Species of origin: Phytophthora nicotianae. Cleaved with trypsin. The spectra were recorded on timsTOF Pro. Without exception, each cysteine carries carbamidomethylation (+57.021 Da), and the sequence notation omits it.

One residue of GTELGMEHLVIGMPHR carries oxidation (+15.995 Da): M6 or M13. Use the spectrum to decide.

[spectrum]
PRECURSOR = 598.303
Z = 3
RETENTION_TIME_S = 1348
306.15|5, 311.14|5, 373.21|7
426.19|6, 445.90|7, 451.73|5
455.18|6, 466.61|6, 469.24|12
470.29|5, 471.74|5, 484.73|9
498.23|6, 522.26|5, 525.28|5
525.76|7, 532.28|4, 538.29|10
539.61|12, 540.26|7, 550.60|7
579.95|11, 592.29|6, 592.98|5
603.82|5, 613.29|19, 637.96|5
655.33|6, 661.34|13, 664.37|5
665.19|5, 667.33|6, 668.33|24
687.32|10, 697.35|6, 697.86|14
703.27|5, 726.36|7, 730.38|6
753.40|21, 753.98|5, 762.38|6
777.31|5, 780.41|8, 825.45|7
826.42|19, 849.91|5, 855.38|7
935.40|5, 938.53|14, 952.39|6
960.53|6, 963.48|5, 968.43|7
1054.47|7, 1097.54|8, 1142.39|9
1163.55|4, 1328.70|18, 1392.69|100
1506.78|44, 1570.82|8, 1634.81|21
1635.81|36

Answer: M13 (GTELGMEHLVIGM[Oxidation]PHR). The modification must be on M13, not on M6, to fit y(9)^2 at 538.29, y(5) at 613.29 and y(8) at 938.53.

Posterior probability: 99%
Identified fragments: y(12) 1392.69; y(14)+i 1635.81; y(11)^2 668.33; y(13)^2 753.40; y(14) 1634.81; y(5) 613.29; y(12)-CH4SO 1328.70; y(8) 938.53; y(9)^2 538.29; b(9)^2 484.73; y(14)-CH4SO 1570.82; y(7) 825.45; y(6) 726.36; b(8) 855.38; p-H2O^3 592.29